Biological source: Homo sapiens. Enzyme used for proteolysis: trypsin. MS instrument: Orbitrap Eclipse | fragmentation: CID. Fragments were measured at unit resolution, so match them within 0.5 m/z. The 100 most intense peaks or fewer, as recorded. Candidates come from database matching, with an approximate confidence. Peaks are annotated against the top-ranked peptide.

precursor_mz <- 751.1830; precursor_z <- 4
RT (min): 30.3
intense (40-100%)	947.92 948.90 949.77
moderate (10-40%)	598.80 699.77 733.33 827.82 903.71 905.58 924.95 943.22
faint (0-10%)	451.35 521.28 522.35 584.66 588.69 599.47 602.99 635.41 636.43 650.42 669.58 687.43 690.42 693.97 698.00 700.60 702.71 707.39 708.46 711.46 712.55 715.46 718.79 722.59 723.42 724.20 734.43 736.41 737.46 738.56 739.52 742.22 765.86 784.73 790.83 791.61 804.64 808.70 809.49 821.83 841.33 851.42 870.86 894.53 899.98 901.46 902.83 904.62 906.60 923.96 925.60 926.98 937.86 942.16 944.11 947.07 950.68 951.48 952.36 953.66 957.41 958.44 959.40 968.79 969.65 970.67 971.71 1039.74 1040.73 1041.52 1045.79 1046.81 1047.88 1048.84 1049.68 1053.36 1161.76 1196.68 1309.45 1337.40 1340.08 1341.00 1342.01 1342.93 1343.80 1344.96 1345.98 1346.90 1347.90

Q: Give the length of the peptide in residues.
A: It has 18 residues.

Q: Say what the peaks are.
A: 451.35 (y_1+ +K[+304.2071]); 522.35 (y_2+ +A); 650.42 (y_3+ +Q); 737.46 (y_4+ +S); 905.58 (y_6+ +PA); 698.00 (y_8++ +GK[+304.2071]); 903.71 (y_12++); 521.28 (b_2+ +[+304.2071]-SE); 707.39 (b_4+ +GE); 1196.68 (b_6+ +GK[+304.2071]); 598.80 (b_6++); 711.46 (b_8++ +PQ); 1048.84 (b_12++); 699.77 (b_12+++); 827.82 (b_16+++ or y_16+++); 708.46 (b_4+ M+1); 738.56 (y_4+ M+1); 906.60 (y_6+ M+1)

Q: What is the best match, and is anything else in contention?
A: [+304.2071]-SEGEGK[+304.2071]PQGEGK[+304.2071]PASQAK[+304.2071] [confident]

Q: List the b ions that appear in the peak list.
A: b2, b4, b6, b8 and b12.

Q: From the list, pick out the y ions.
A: y1, y2, y3, y4, y6, y8 and y12.

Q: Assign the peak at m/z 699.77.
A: That peak, m/z 699.77, is b_12+++: the first 12 residues (SEGEGKPQGEGK), charge 3+.